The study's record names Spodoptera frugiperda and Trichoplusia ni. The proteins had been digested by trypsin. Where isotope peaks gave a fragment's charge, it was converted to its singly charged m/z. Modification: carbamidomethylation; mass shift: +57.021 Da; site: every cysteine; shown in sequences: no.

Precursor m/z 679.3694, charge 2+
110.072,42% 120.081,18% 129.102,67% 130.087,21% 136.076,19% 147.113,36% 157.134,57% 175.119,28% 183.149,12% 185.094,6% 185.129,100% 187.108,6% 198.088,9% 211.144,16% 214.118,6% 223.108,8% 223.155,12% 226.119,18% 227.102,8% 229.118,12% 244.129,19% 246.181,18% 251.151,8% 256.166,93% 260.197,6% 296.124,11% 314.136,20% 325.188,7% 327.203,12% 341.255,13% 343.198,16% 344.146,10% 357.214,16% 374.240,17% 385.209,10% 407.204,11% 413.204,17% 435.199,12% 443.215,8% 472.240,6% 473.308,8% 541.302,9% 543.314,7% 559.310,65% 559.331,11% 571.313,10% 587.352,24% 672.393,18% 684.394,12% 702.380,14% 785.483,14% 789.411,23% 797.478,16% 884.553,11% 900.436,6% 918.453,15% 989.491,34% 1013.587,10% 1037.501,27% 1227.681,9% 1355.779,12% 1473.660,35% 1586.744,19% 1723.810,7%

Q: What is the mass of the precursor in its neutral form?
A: In daltons, 1356.724, from (m/z − 1.00728) × 2.

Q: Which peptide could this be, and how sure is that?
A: LAAIAESN[+0.9840]NVNLK (95%)

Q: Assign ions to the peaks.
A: 185.129 (b2), 256.166 (b3), 129.102 (y1-H2O), 157.134 (a2), 147.113 (y1), 989.491 (y9), 587.352 (y5), 789.411 (y7), 130.087 (y1-NH3), 374.240 (y3), 357.214 (y3-NH3), 918.453 (y8), 702.380 (y6), 327.203 (int(VNL)), 385.209 (int(AIAE)), 473.308 (y4), 260.197 (y2), 900.436 (y8-H2O)

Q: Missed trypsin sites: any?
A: No missed sites.